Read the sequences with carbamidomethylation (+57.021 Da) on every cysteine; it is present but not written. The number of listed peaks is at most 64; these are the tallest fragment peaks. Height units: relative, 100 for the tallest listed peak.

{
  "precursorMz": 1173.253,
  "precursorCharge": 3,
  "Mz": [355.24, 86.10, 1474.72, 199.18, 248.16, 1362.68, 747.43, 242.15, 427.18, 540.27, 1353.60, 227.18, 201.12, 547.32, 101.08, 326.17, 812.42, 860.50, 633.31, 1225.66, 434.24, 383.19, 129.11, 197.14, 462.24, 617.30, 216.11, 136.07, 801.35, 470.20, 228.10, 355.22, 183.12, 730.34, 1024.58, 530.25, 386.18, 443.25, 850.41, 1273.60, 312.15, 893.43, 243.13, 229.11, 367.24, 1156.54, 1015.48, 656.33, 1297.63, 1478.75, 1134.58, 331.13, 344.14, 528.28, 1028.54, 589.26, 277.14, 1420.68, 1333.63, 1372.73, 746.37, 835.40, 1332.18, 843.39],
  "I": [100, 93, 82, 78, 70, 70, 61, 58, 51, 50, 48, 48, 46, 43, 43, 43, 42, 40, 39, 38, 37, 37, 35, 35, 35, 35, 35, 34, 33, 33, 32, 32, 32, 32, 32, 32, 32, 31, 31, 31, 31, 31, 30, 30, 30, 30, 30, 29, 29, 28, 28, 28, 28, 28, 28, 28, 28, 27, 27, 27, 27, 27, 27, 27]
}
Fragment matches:
248.16  y2
547.32  y5
747.43  y7
860.50  y8
1225.66  y11
1372.73  y12
227.18  b2
355.24  b3
1015.48  b19-NH3^2+
1420.68  b26-H2O^2+
199.18  a2
136.07  Y immonium
Hits:
- ILQIDSSVSFNTSHGSFPEVFTTYISLLADTK (strong, 90%)
Modifications: none
Formula: C160H245N37O52
Intensity explained: 24%
Source protein: DNA-dependent protein kinase catalytic subunit (PRKDC, P78527)
Protein's organism: Homo sapiens
Measured neutral mass: 3516.737 Da

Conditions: Species sampled: Homo sapiens. Tryptic peptides from 4 µg cell lysate, injected onto 2 m monolithic silica C18 capillary column (100 µm i.d.), 8 h gradient at 500 nL/min, TripleTOF 5600. Sample conditions: material: induced pluripotent stem cells; strain: 32R1-P32. Peptides were produced with trypsin as the protease. Instrument for these spectra: TripleTOF 5600.